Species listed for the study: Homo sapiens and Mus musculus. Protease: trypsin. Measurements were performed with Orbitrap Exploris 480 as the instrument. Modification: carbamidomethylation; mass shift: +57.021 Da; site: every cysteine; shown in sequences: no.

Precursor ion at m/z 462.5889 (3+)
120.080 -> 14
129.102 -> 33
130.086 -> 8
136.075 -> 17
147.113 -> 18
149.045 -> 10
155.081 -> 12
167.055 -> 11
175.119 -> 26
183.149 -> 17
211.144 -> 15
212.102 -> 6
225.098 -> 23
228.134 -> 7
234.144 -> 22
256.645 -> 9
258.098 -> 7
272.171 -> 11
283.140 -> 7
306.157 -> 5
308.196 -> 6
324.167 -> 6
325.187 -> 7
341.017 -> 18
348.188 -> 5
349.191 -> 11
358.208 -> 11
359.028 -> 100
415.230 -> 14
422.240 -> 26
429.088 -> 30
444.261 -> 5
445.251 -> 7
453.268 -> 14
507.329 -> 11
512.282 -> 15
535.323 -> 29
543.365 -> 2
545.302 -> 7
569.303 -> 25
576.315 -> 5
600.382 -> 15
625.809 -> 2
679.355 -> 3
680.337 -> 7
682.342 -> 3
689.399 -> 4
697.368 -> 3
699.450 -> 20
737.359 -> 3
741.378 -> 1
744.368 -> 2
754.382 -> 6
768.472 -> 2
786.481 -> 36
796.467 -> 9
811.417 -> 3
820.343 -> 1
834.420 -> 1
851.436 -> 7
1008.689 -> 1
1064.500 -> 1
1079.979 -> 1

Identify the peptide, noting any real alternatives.
IPPLNPGQGPGPNK
Probability correct: 99%
Lower-ranked matches: none in contention

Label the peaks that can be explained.
y(1) = 147.113 | y(3) = 358.208 | y(4) = 415.230 | y(5) = 512.282 | y(5)^2+ = 256.645 | y(6) = 569.303 | y(7) = 697.368 | y(8) = 754.382 | y(9) = 851.436 | b(2) = 211.144 | b(3) = 308.196 | b(5) = 535.323 | b(7) = 689.399 | y(1)-H2O = 129.102 | y(1)-NH3 = 130.086 | y(7)-NH3 = 680.337 | y(8)-NH3 = 737.359 | a(2) = 183.149 | a(5) = 507.329 | int GPG = 212.102 | int PGQ = 283.140 | int PLN = 325.187 | int PPLN = 422.240 | int PPLNPG = 576.315